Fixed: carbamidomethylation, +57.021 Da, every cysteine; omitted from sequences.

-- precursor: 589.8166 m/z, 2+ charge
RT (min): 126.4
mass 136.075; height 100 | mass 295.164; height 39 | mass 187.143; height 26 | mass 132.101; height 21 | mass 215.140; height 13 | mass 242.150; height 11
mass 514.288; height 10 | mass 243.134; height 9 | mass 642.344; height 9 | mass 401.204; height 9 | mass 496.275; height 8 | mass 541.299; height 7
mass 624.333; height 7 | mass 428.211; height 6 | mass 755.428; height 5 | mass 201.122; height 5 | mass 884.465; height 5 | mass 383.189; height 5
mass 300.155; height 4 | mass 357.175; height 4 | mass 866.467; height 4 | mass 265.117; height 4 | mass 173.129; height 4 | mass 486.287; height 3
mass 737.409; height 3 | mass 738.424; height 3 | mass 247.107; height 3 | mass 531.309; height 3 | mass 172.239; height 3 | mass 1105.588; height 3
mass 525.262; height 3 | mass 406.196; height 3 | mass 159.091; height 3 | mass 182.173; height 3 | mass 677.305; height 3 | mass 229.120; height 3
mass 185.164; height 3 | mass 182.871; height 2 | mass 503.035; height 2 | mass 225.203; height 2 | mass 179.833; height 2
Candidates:
1) TLADLQLEYL [0.99]
Chemical formula: C54H87N11O18
Mass error: -3.7 ppm
Explained intensity: 86%
Bond coverage: 7 of 9
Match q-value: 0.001
Protein: Aldo-keto reductase family 1 member A1 (AKR1A1, O70473)
Taxon: Cricetulus griseus
Precursor neutral mass: 1177.619 Da
Specificity: one end was not made by the enzyme
Residues whose order the peaks leave open: T1-L2, A3-D4
Ion assignments: [(132.101, "y1"), (295.164, "y2"), (215.140, "b2"), (401.204, "b4"), (514.288, "b5"), (642.344, "b6"), (755.428, "b7"), (884.465, "b8"), (406.196, "y3-H2O"), (383.189, "b4-H2O"), (496.275, "b5-H2O"), (624.333, "b6-H2O"), (737.409, "b7-H2O"), (866.467, "b8-H2O"), (187.143, "a2"), (486.287, "a5"), (201.122, "DL-CO internal"), (229.120, "DL internal"), (242.150, "LQ internal"), (243.134, "LE internal"), (300.155, "LAD internal"), (357.175, "DLQ internal"), (428.211, "ADLQ internal"), (136.075, "immonium Y")]

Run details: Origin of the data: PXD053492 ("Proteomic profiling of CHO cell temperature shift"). Taxon: Cricetulus griseus. The study asks how lowering culture temperature changes the proteome of a monoclonal antibody-producing CHO-K1 cell line. Shake-flask cultures were grown at 37 °C, and after 48 h some flasks were shifted to 31 °C while the others stayed at 37 °C. Cells were sampled for label-free LC-MS/MS proteomics. Sample conditions: strain: CHO-K1 (monoclonal antibody producing); material: cells; medium: SFM-II; treatment: temperature shift to 31 °C. The proteins had been digested by trypsin. MS2 spectra: HCD, acquired on Orbitrap Eclipse.